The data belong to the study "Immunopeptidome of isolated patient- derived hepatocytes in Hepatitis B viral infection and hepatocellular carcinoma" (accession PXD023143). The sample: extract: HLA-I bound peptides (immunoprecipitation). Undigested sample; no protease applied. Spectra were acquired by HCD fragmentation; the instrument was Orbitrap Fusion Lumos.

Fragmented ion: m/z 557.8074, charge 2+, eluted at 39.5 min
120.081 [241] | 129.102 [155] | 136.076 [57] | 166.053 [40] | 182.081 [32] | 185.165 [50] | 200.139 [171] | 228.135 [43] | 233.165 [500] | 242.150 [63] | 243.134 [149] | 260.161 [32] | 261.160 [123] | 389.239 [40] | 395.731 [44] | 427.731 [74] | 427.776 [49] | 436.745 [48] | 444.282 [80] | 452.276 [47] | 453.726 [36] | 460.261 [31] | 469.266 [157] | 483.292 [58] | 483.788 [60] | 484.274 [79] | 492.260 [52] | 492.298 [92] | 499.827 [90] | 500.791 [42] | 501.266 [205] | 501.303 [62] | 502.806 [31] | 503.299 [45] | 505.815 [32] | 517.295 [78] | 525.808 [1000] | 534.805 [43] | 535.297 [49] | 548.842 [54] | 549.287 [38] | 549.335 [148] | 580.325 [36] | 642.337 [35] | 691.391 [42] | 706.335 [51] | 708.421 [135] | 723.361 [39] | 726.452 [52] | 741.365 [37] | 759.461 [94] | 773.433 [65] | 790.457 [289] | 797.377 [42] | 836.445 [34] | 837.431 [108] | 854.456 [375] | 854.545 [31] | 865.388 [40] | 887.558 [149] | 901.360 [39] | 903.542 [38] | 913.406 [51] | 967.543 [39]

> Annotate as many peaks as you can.
120.081	imm. F
136.076	imm. Y
233.165	a2
242.150	y2-H2O
243.134	y2-NH3
260.161	y2
261.160	b2
395.731	y6-CH4SO++
427.731	y6++
452.276	y7-CH4SO++
484.274	y7++
492.260	b7++
525.808	precursor-CH4SO++
535.297	y4
580.325	b4
691.391	y5
708.421	b5
790.457	y6-CH4SO
854.456	y6
903.542	y7-CH4SO
967.543	y7

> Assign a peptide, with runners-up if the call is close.
  FIYRKM(+15.99)QL (prob. 99%)
Likely also present: NLKEKIKEL (2+, m/z 557.85): b2 228.135, y3 389.239, b6 726.452, y6 759.461, b7 854.545, y7 887.558